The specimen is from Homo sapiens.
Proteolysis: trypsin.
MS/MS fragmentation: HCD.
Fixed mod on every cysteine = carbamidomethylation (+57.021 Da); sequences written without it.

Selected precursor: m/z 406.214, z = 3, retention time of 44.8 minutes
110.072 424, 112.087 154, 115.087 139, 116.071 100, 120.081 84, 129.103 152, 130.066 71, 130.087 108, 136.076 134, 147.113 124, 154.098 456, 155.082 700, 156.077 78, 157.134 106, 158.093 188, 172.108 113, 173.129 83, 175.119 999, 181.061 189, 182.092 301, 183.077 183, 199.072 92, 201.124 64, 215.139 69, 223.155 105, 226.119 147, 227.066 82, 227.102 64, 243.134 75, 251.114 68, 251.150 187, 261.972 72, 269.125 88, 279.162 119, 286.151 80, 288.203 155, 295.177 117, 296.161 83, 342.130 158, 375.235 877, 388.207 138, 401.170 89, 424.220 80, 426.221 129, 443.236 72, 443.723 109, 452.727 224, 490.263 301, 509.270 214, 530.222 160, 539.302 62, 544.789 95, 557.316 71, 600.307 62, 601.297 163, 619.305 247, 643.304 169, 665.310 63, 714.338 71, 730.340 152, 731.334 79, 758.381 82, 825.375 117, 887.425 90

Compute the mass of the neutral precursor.
1215.620 Da, from (m/z − 1.00728) × 3.

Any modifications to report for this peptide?
No, none to report.

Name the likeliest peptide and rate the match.
1. QALEREDSIR (firm)

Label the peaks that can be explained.
112.087 Imm-R-NH3
158.093 y1-NH3
172.108 a2
173.129 internal SI-CO
175.119 y1
182.092 b2-H2O
183.077 b2-NH3
201.124 internal SI
215.139 internal LE-CO
243.134 internal LE
286.151 internal ER
288.203 y2
295.177 b3-H2O
296.161 b3-NH3
375.235 y3
388.207 y6(2+)
424.220 b4-H2O
443.723 y7-H2O(2+)
452.727 y7(2+)
490.263 y4
509.270 y8(2+)
530.222 internal ERED
544.789 y9(2+)
601.297 y5-H2O
619.305 y5
758.381 y6-NH3
825.375 b7-NH3
887.425 y7-NH3

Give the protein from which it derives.
Ankyrin repeat domain-containing protein 50 (ANKRD50, Q9ULJ7), residues 520 to 529.